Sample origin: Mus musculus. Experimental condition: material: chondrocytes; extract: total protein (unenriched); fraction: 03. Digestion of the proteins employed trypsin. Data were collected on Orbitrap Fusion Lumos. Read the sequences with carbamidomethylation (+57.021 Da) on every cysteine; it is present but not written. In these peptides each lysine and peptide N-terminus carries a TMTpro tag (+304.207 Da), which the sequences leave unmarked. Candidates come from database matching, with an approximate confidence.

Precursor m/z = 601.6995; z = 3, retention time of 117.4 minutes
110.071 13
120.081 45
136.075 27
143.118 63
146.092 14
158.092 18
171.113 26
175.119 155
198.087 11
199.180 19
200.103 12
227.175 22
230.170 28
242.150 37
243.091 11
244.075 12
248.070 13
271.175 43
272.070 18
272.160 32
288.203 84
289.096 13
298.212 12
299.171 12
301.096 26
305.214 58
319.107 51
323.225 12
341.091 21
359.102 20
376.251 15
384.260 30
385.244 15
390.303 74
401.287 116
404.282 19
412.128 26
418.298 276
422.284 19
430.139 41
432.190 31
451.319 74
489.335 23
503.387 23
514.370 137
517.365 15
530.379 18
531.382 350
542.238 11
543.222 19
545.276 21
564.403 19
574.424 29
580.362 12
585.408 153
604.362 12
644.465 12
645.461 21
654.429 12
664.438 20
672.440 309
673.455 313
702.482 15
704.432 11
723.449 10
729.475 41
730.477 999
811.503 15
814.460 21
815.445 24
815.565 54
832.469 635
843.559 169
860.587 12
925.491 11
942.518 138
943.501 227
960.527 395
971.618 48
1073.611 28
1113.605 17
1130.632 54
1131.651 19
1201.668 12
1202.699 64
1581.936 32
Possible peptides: {"LLAAGLQCSALLLR": "99%"}
PTMs: only the fixed ones; Formula: C74[13C]7H144N20[15N]2O21S; Calculated mass: 1802.0773 Da; Precursor error: -0.3 ppm; Protein match: Cysteine sulfinic acid decarboxylase (Csad, Q9DBE0); Residues: 306-319; Observed mass: 1802.077 Da; Order taken from the database: none
Peak assignments: 143.118 (internal-GL-CO), 158.092 (y1-NH3), 171.113 (internal-GL), 175.119 (y1), 199.180 (internal-LL-CO), 200.103 (internal-AAG), 227.175 (internal-LL), 242.150 (internal-LQ), 248.070 (internal-CS), 271.175 (y2-NH3), 272.160 (internal-SAL), 288.203 (y2), 289.096 (internal-QC), 298.212 (internal-ALL), 299.171 (internal-GLQ), 301.096 (internal-CSA-H2O), 305.214 (tag ion), 319.107 (internal-CSA), 384.260 (y3-NH3), 385.244 (internal-SALL), 390.303 (a1), 401.287 (y3), 418.298 (b1), 432.190 (internal-CSAL), 503.387 (a2), 514.370 (y4), 531.382 (b2), 574.424 (a3), 585.408 (y5), 645.461 (a4), 654.429 (y6-H2O), 672.440 (y6), 673.455 (b4), 702.482 (a5), 730.477 (b5), 814.460 (y7-H2O), 815.445 (y7-NH3), 815.565 (a6), 832.469 (y7), 843.559 (b6), 942.518 (y8-H2O), 943.501 (y8-NH3), 960.527 (y8), 971.618 (b7), 1073.611 (y9), 1113.605 (y10-NH3), 1130.632 (y10), 1131.651 (b8), 1201.668 (y11)